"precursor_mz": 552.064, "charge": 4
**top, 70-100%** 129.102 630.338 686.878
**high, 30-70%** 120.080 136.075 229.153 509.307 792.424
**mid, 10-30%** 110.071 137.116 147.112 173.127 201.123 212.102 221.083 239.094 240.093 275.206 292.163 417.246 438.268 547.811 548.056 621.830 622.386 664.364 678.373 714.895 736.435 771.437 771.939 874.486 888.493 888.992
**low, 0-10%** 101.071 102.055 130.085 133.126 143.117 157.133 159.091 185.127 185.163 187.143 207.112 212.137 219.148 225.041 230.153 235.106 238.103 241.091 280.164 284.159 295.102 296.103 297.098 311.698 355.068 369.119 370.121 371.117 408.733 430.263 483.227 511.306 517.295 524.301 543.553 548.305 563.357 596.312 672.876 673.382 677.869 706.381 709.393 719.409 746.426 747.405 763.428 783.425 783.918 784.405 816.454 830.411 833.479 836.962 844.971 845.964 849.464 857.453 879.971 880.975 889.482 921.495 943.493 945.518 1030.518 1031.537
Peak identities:
* 147.112 = y1+ +K
* 275.206 = y2+ +K
* 438.268 = y3+ +Y
* 509.307 = y4+ +A
* 622.386 = y5+ +L
* 311.698 = y5++
* 736.435 = y6+ +N
* 833.479 = y7+ +P
* 417.246 = y7++
* 714.895 = y12++
* 771.437 = y13++ +L
* 844.971 = y14++ +F
* 888.493 = y15++ +S
* 159.091 = b3++ +KTS
* 430.263 = b4+ +L
* 517.295 = b5+ +S
* 664.364 = b6+ +F
* 524.301 = b9++ +LNR
* 630.338 = b11++ +PD
* 686.878 = b12++ +L
* 792.424 = b14++ +PN
* 129.102 = y1-H2O+
* 130.085 = y1-NH3+
* 719.409 = y6-NH3+
* 816.454 = y7-NH3+
* 408.733 = y7-NH3++
* 706.381 = y12-NH3++
* 879.971 = y15-NH3++
* 212.137 = b2-H2O+
* 621.830 = b11-NH3++
* 677.869 = b12-H2O++
* 678.373 = b12-NH3++
* 783.425 = b14-H2O++
* 783.918 = b14-NH3++
* 547.811 = p-NH3++++
* 157.133 = internal-LA-CO
* 173.127 = internal-SL-CO
* 185.127 = internal-LA
* 201.123 = internal-SL
* 207.112 = internal-SF-CO
* 212.102 = internal-PN
* 235.106 = internal-SF
* 292.163 = internal-YK
* 483.227 = internal-NRPD
* 120.080 = Imm-F
* 136.075 = Imm-Y
* 771.939 = y13++ isotope
* 888.992 = y15++ isotope
Likeliest peptide: KTSLSFLNRPDLPNLAYKK
Reliability: 0.99
Competing matches: none
PTMs: none
Share of listed intensity explained: 68%
Cleavages seen: 14 of 18
Source protein: Palmitoyl-protein thioesterase ABHD10, mitochondrial (ABHD10, Q9NUJ1)
Species: Homo sapiens
Neutral mass: 2204.227 Da
Order taken from the database: K1-S3, N8-R9, P10-D11

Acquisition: Origin (species): Homo sapiens. Conditions of this sample: extract: whole proteome; method: triplex SILAC (light/medium/heavy), basic reversed-phase fractionation, Q Exactive; silac mix: light lenalidomide 1 uM, medium lenalidomide 10 uM, heavy DMSO; fraction: 24. Precursors were fragmented using HCD.